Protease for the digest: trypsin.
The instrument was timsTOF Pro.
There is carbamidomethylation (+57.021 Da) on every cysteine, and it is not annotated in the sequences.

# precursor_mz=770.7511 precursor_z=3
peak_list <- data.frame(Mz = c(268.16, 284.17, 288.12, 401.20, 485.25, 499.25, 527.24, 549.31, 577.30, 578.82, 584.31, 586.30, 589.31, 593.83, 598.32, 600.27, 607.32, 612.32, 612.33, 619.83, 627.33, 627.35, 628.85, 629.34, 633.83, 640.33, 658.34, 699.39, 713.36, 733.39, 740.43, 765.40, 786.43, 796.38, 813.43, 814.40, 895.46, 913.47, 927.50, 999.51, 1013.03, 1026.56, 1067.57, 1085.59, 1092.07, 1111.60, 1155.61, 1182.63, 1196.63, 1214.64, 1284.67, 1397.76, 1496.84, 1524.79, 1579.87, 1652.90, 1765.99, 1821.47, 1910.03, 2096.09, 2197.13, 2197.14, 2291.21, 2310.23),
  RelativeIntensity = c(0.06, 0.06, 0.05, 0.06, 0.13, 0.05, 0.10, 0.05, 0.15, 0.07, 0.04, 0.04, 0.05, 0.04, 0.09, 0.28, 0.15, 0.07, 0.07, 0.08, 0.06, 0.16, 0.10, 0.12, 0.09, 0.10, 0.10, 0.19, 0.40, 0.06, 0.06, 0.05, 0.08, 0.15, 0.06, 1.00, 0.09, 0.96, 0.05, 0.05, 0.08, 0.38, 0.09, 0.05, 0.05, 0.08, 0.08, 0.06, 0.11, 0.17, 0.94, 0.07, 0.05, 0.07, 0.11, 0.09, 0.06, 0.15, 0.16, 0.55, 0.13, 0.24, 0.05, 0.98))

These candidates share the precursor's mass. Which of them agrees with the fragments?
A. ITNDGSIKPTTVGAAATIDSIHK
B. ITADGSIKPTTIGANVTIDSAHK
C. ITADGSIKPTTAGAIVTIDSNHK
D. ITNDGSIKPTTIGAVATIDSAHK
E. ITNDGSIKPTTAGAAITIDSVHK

Choice C, ITADGSIKPTTAGAIVTIDSNHK. b and y ions matched: 7 for A, 12 for B, 25 for C, 4 for D and 5 for E.

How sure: firm
Fragment ions:
mz,ion
284.17,y2
485.25,y4
600.27,y5
713.36,y6
814.40,y7
913.47,y8
1026.56,y9
549.31,y10 2+
1524.79,y15
1652.90,y16
1765.99,y17
1910.03,y19
1013.03,y20 2+
2096.09,y21
2197.14,y22
401.20,b4
658.34,b7
786.43,b8
1085.59,b11
578.82,b12 2+
607.32,b13 2+
1284.67,b14
1397.76,b15
699.39,b15 2+
1496.84,b16
796.38,y7-H2O
895.46,y8-H2O
268.16,b3-H2O
527.24,b6-H2O
640.33,b7-H2O
1067.57,b11-H2O
1196.63,b13-NH3
598.32,b13-H2O 2+
633.83,b14-H2O 2+
1579.87,b17-H2O
1155.61,p 2+
2310.23,p
288.12,int TAD
499.25,int PTTAGA